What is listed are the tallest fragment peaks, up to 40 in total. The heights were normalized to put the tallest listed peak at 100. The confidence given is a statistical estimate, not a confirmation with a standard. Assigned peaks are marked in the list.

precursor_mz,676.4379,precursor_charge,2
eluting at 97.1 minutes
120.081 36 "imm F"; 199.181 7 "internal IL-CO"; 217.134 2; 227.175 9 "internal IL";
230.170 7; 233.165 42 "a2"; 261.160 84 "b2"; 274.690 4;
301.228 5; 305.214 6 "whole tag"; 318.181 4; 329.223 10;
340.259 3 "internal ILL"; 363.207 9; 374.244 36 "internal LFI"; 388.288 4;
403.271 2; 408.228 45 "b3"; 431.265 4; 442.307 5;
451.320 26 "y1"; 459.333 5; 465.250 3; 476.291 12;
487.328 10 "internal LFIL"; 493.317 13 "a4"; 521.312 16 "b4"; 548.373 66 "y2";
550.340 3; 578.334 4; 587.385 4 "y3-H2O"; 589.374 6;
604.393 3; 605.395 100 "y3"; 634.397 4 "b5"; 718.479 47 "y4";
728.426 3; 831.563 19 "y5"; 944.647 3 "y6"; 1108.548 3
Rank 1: FLFILLGPK[TMTpro] (99%)
Chemical formula: C63[13C]7H111N11[15N]2O13 | Explained intensity: 86% | Bond coverage: 7 of 8 | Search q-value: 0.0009 | Measured neutral mass: 1350.861 Da | Residues whose order the peaks leave open: F1-L2

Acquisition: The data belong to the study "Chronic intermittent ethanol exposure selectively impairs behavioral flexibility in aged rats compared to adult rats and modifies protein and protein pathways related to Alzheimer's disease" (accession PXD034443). The biological material was derived from Rattus norvegicus. The sample: material: hippocampus; time: young adult (8 weeks old at start); tmt mix: ethanol gavage and water gavage rats; fraction: 16. Digestion enzyme: trypsin. Which instrument? Q Exactive HF.